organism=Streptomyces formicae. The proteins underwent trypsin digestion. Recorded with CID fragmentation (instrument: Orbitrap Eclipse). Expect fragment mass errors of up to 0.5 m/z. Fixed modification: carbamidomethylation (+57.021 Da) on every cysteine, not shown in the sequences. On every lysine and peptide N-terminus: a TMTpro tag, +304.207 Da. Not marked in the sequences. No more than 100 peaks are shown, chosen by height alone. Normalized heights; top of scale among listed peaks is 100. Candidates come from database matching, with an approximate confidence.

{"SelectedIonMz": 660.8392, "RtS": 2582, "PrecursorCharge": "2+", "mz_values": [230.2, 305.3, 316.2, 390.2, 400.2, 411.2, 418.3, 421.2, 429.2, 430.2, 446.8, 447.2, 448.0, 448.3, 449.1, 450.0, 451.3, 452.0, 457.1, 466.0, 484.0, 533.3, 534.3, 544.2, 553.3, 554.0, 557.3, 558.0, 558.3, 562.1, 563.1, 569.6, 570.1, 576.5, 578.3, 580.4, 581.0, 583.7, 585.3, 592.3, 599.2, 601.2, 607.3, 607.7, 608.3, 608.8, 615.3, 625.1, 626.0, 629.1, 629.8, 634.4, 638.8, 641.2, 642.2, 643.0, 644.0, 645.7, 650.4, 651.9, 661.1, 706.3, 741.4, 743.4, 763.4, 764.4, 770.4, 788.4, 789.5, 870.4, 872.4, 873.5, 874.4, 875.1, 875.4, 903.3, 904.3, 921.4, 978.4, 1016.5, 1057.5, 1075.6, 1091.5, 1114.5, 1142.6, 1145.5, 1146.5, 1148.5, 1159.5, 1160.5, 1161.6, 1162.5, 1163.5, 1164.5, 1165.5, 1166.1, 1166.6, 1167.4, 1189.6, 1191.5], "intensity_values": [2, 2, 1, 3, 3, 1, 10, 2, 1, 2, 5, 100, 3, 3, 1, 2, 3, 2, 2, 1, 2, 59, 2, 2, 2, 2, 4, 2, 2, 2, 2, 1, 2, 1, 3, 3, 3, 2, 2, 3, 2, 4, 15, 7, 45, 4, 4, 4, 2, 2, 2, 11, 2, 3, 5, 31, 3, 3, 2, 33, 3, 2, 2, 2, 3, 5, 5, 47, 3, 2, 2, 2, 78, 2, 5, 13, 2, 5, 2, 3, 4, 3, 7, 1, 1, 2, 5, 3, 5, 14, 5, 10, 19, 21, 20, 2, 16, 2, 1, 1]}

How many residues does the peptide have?
Residue count: 10.

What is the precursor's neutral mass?
1319.664 Da; that is (m/z − 1.00728) times 2.

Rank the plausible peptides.
LDEPDGGSAR
Confidence: 99%
Other possibilities: n/a

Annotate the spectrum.
b1 at 418.3 | y5 at 447.2 | b2 at 533.3 | b2 isotope at 534.3 | y6-H2O at 544.2 | y6 at 562.1 | a3 at 634.4 | y7-H2O at 641.2 | y7-NH3 at 642.2 | prec-H2O++ at 651.9 | y8-H2O at 770.4 | y8 at 788.4 | y8 isotope at 789.5 | b5 at 874.4 | y9 at 903.3 | y9 isotope at 904.3 | b8-H2O at 1057.5 | b8 at 1075.6 | b9 at 1146.5

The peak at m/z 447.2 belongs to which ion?
You are looking at y5 at m/z 447.2, which corresponds to the last 5 residues (GGSAR), charge 1+.

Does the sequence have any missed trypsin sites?
Missed sites: 0.

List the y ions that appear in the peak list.
y5, y6, y8 and y9.

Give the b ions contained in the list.
b1, b2, b5, b8 and b9.